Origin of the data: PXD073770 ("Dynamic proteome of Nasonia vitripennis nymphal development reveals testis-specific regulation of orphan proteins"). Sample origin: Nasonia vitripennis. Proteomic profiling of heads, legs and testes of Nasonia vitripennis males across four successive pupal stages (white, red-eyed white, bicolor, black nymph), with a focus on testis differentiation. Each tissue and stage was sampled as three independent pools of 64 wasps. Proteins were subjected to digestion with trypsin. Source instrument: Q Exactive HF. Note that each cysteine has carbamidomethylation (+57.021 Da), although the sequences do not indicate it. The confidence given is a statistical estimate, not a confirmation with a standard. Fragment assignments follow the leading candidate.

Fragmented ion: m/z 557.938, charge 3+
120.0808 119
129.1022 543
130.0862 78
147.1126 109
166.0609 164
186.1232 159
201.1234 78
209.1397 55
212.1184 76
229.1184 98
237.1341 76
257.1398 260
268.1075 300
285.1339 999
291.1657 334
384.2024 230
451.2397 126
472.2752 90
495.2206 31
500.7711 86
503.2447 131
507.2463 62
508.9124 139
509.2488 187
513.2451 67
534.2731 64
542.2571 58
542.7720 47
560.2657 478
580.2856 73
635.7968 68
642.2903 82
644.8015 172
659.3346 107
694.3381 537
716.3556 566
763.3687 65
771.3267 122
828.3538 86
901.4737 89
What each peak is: 120.0808 is imm(F), 129.1022 is y1-H2O, 130.0862 is y1-NH3, 147.1126 is y1, 186.1232 is int. GK, 201.1234 is int. VE-CO, 209.1397 is int. HV-CO, 229.1184 is int. VE, 237.1341 is int. HV, 257.1398 is a2, 285.1339 is b2, 291.1657 is y3, 384.2024 is b3, 451.2397 is y10^2, 495.2206 is int. HVEE, 503.2447 is y5, 508.9124 is y15^3, 509.2488 is y15^3 iso1, 513.2451 is b4, 542.2571 is y6-H2O, 560.2657 is y6, 580.2856 is y12^2, 635.7968 is y13-H2O^2, 642.2903 is b5, 644.8015 is y13^2, 659.3346 is y7, 694.3381 is y14^2, 716.3556 is y8, 771.3267 is b6, 828.3538 is b7, 901.4737 is y10
Candidate sequences:
1. FHVEEEGKGVGPDGSK (confident, 99%)
Modifications: none; Elemental formula: C72H110N20O26; Calculated monoisotopic mass: 1670.7900 Da; Explained intensity: 87%; Bonds covered: 13 of 15; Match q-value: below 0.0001; Protein: Phosphoglycerate kinase (A0A7M7LML8); Location: 175-190; Protein's organism: Nasonia vitripennis; Measured neutral mass: 1670.792 Da; Residues whose order the peaks leave open: P12-D13, G14-S15